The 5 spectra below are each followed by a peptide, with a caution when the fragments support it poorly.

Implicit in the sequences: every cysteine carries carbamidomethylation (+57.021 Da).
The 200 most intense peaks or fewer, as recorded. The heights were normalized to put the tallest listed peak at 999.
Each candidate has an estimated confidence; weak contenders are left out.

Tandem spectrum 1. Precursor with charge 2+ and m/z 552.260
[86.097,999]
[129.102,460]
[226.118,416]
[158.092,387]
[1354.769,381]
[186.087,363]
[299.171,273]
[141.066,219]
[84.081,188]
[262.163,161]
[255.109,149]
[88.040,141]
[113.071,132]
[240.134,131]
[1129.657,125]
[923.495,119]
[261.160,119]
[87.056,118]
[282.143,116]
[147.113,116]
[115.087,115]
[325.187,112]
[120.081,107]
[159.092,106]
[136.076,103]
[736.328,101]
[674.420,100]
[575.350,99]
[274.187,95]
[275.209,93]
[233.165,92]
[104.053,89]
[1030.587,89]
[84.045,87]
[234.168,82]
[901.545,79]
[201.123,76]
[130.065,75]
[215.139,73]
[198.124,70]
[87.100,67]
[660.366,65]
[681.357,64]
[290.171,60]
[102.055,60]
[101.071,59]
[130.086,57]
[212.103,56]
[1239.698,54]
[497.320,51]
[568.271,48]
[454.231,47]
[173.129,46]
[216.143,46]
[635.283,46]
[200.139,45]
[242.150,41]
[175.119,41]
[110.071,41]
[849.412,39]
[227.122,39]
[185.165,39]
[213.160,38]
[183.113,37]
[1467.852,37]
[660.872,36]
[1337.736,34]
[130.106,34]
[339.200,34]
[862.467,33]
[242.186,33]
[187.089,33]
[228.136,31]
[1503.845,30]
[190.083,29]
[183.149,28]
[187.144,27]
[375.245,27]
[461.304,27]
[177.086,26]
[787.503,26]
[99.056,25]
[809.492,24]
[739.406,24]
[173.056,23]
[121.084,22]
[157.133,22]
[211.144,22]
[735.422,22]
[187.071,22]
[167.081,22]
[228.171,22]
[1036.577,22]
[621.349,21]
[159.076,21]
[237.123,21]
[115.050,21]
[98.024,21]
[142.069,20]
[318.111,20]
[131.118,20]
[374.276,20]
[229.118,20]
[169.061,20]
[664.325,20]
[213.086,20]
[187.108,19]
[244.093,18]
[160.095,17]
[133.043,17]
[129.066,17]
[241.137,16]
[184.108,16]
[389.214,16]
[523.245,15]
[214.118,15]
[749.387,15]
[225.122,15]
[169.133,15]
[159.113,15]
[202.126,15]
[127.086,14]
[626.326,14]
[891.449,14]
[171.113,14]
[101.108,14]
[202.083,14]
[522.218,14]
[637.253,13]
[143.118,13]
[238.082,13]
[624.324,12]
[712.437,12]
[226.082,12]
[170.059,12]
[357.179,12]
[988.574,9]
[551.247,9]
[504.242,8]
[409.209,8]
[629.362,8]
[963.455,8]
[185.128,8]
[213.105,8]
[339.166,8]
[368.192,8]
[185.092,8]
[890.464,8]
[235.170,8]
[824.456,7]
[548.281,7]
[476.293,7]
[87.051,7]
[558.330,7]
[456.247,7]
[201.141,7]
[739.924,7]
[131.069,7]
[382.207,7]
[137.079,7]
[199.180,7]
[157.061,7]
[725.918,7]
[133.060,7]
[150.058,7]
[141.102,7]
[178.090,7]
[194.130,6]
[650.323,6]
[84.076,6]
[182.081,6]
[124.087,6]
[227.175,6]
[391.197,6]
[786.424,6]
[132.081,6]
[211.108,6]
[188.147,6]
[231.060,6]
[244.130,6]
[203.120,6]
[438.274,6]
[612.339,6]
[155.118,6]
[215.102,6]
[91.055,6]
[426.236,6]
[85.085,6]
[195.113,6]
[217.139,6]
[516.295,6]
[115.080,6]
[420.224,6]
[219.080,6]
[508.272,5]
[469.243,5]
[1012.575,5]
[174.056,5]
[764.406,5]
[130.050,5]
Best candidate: (carb)-PNLTMDDVR
Certainty: high
PTMs: carbamylation on the N-terminus
Formula: C44H74N14O17S
Precursor neutral mass: 1102.505 Da
Order not fixed by the main ion series: none
What each peak is: 86.10 immonium L/I, 87.06 immonium N, 87.10 immonium L/I+i, 88.04 immonium D, 104.05 immonium M, 113.07 a1, 141.07 b1, 142.07 b1+i, 158.09 y1-NH3, 175.12 y1, 238.08 b2-NH3, 255.11 b2, 274.19 y2, 368.19 b3, 389.21 y3, 469.24 b4, 504.24 y4, 635.28 y5, 736.33 y6, 849.41 y7, 963.46 y8

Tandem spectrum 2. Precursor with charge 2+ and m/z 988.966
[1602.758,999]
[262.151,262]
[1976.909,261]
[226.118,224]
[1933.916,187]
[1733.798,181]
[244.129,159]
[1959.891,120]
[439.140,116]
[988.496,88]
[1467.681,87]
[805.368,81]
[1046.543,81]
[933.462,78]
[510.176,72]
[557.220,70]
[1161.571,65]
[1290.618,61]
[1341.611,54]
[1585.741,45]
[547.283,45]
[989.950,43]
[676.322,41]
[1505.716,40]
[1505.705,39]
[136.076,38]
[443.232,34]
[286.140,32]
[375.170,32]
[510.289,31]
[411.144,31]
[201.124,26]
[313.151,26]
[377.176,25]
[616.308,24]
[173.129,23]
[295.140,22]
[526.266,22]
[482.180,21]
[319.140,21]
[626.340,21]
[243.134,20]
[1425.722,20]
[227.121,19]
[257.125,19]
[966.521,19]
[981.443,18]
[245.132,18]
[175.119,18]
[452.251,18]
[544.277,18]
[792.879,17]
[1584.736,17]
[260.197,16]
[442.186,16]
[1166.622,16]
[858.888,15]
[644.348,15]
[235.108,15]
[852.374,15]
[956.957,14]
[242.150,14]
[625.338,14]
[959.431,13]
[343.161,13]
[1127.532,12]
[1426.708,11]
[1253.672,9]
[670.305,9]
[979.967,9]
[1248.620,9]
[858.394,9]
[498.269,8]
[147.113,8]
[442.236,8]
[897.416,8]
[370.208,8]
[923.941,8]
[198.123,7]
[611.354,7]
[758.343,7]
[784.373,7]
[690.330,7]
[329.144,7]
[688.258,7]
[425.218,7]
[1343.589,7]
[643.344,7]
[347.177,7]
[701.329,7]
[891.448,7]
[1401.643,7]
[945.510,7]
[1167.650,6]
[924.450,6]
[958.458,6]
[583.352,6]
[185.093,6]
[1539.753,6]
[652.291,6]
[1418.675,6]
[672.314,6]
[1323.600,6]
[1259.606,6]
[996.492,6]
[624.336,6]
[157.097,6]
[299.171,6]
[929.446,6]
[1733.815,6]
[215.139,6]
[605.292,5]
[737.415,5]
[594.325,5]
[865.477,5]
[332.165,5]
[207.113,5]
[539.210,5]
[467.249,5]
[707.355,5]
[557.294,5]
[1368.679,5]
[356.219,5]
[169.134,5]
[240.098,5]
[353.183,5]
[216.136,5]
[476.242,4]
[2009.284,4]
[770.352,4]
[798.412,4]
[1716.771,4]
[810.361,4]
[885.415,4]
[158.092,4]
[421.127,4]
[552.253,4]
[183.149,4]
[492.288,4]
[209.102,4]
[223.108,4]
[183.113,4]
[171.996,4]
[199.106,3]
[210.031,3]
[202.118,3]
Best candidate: (carb)-SIMPSQEDIKEEAVDSR
Certainty: high
PTMs: carbamylation on the N-terminus
Formula: C80H133N23O33S
Precursor neutral mass: 1975.917 Da
Order not fixed by the main ion series: none
What each peak is: 157.10 int. PS-CO, 158.09 y1-NH3, 175.12 y1, 185.09 int. PS, 216.14 a2, 226.12 b2-H2O, 227.12 b2-H2O+i, 244.13 b2, 245.13 int. IM, 262.15 y2, 286.14 int. AVD, 295.14 int. PSQ-H2O, 313.15 int. PSQ, 347.18 a3, 375.17 b3, 377.18 y3, 476.24 y4, 547.28 y5, 557.22 int. PSQED, 670.31 int. PSQEDI, 676.32 y6, 701.33 y12-NH3^2, 792.88 y14-H2O^2, 805.37 y7, 858.39 b15^2, 858.89 y15-NH3^2, 923.94 y16^2, 924.45 y16^2+i, 933.46 y8, 979.97 p-H2O^2, 1046.54 y9, 1161.57 y10, 1290.62 y11, 1401.64 y12-NH3, 1418.68 y12, 1505.71 y13, 1584.74 y14-H2O, 1585.74 y14-NH3, 1602.76 y14, 1716.77 y15-NH3, 1733.80 y15, 1976.91 p

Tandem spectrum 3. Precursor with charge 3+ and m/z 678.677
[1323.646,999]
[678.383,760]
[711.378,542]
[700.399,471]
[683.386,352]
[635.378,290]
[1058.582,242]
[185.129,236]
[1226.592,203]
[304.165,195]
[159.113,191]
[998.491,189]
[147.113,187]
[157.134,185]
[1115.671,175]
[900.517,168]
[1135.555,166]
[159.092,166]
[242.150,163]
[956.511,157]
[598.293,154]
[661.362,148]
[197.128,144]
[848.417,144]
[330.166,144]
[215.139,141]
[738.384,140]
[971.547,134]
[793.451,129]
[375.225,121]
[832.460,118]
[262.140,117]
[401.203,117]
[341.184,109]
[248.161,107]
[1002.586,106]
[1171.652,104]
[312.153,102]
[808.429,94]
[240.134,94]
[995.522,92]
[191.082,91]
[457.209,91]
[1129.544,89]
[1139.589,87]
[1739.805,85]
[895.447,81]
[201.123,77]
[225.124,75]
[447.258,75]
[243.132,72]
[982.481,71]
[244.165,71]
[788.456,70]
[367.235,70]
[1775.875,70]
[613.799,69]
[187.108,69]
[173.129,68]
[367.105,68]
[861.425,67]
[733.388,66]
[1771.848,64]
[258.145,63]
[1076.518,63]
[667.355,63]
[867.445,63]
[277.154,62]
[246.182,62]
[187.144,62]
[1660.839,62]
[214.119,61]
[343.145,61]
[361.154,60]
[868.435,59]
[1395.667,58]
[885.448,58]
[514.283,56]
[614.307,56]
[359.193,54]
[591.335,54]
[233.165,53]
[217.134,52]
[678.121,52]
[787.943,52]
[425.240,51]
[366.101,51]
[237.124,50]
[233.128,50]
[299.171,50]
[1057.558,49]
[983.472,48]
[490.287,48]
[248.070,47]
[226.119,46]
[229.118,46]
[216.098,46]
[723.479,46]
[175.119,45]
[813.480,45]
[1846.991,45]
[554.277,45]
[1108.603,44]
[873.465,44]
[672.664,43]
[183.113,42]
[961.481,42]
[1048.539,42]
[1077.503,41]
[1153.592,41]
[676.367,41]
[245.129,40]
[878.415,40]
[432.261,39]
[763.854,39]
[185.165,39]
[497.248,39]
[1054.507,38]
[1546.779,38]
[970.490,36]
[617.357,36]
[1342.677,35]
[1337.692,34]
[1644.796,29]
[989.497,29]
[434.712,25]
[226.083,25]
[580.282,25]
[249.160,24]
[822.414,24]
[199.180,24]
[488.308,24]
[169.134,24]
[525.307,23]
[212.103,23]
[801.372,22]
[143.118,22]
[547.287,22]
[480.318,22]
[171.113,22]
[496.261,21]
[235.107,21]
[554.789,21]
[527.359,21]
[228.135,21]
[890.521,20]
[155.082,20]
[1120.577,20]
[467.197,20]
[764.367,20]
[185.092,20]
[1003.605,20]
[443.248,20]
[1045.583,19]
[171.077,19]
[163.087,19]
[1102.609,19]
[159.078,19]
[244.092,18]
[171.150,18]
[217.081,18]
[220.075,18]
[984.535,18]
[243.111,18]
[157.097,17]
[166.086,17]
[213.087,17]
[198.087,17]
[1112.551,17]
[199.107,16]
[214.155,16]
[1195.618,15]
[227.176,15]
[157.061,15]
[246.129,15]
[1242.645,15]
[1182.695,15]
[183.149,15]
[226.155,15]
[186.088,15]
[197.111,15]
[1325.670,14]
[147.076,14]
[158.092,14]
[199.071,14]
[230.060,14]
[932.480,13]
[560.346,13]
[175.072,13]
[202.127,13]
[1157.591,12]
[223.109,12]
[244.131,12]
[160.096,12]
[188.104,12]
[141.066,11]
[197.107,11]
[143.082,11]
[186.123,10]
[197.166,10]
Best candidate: GRPGETLPPFDFETLETK
Certainty: moderate
Precursor neutral mass: 2033.009 Da
What each peak is: 147.11 y1, 248.16 y2, 359.19 y3-H2O, 401.20 int. GETL, 457.21 int. PPFD, 490.29 y4, 497.25 b5, 580.28 b6-H2O, 591.34 y5, 598.29 b6, 613.80 y10^2, 683.39 a7, 711.38 b7, 808.43 b8, 867.45 y7, 982.48 y8, 1129.54 y9, 1226.59 y10, 1323.65 y11

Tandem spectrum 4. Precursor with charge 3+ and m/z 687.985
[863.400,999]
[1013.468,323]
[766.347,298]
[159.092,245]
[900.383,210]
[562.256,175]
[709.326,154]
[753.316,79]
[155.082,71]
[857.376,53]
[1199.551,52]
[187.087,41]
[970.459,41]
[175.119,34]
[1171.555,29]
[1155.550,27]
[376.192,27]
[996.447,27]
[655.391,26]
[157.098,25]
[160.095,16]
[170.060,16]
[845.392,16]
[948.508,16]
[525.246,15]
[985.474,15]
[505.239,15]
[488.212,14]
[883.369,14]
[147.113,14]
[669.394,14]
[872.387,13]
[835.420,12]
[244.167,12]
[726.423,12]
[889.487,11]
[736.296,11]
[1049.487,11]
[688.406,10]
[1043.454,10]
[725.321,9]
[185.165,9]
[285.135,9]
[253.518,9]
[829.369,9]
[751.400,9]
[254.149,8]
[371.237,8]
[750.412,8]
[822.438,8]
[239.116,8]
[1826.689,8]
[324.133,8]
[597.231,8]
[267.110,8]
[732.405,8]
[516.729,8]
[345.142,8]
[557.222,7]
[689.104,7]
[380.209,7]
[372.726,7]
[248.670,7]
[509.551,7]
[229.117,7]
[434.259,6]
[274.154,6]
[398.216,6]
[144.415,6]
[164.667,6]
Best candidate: (carb)-LDNTEHFLWPGFGENSR
Certainty: high
PTMs: carbamylation on the N-terminus
Formula: C92H128N26O29
Precursor neutral mass: 2060.933 Da
Order not fixed by the main ion series: D2-H6, N15-S16
What each peak is: 155.08 int. PG, 157.10 b1, 159.09 immonium W, 160.10 immonium W+i, 175.12 y1, 239.12 int. EH-CO, 267.11 int. EH, 285.14 int. HF, 345.14 int. NTE, 376.19 y3, 398.22 int. HFL, 488.21 y4-NH3, 505.24 y4, 516.73 y9-NH3^2, 525.25 y9^2, 562.26 y5, 709.33 y6, 725.32 a6, 736.30 b6-NH3, 753.32 b6, 766.35 y7, 845.39 y8-H2O, 863.40 y8, 872.39 a7, 883.37 b7-NH3, 900.38 b7, 985.47 a8, 996.45 b8-NH3, 1013.47 b8, 1049.49 y9, 1171.56 a9, 1199.55 b9

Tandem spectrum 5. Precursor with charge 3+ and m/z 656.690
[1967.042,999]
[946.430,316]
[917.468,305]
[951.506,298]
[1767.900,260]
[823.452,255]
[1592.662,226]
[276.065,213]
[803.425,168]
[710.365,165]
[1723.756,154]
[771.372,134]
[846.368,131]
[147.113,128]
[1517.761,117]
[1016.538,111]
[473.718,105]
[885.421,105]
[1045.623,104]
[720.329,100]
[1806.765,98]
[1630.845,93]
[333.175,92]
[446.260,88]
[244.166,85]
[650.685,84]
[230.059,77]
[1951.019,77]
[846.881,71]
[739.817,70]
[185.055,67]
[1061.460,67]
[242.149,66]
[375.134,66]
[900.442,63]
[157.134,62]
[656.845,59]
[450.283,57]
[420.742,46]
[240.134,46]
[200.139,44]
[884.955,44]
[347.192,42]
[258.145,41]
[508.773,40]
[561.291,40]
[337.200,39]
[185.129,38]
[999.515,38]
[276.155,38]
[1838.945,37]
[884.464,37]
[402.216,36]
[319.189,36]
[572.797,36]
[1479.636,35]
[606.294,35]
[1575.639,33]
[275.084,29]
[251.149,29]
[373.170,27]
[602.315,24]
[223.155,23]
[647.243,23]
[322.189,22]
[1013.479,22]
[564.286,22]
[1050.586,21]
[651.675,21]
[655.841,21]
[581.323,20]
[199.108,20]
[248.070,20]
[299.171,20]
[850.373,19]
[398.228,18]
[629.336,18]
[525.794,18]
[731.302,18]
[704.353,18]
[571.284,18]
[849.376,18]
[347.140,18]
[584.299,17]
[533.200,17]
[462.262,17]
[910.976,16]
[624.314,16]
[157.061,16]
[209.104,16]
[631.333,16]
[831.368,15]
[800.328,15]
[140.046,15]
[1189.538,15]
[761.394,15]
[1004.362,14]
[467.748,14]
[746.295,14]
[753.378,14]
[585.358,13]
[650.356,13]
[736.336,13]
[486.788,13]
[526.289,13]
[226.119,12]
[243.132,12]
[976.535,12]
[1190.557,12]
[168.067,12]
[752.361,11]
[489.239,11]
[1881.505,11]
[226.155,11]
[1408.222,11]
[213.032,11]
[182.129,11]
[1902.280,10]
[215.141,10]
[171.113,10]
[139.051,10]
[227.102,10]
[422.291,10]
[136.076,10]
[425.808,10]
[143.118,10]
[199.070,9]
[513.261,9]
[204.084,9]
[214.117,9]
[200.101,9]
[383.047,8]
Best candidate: KAHIMEIQVNGGKDVAEK at M+1
Certainty: high
PTMs: none
Formula: C84H143N25O27S
Precursor neutral mass: 1967.048 Da (M+1 peak)
Order not fixed by the main ion series: G11-K13
What each peak is: 143.12 int. VA-CO, 147.11 y1, 171.11 int. VA, 182.13 b2-H2O, 200.14 b2, 209.10 int. AH, 214.12 int. VN, 215.14 int. EI-CO, 223.16 int. HI-CO, 242.15 int. IQ, 243.13 int. EI, 251.15 int. HI, 258.15 y2-H2O, 276.16 y2, 319.19 b3-H2O, 322.19 int. AHI, 337.20 b3, 347.19 y3, 402.22 y8^2, 422.29 a4, 446.26 y4, 450.28 b4, 467.75 b8-NH3^2, 508.77 y10^2, 525.79 b9^2, 561.29 y5, 572.80 y11^2, 581.32 b5, 602.32 b11-H2O^2, 629.34 y12^2, 650.36 p-H2O^3, 650.69 p-H2O^3+i, 710.37 b6, 761.39 b14^2, 803.43 y8, 823.45 b7, 884.46 y16^2, 900.44 y9-NH3, 910.98 b17^2, 917.47 y9, 951.51 b8, 999.52 y10-NH3, 1016.54 y10, 1050.59 b9, 1517.76 y14, 1630.85 y15, 1767.90 y16, 1838.95 y17, 1967.04 p

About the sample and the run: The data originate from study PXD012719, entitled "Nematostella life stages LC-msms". The material is from Nematostella vectensis. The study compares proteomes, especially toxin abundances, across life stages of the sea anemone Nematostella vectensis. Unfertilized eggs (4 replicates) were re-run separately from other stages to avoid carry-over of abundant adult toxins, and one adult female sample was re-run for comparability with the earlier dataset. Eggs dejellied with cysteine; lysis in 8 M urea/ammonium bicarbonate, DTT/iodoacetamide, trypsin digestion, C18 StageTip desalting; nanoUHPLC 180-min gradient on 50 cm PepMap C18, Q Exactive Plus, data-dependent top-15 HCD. The sample was digested using trypsin. These are deconvoluted peaks, so an ion of higher charge, the precursor included, can appear at its 1+ m/z.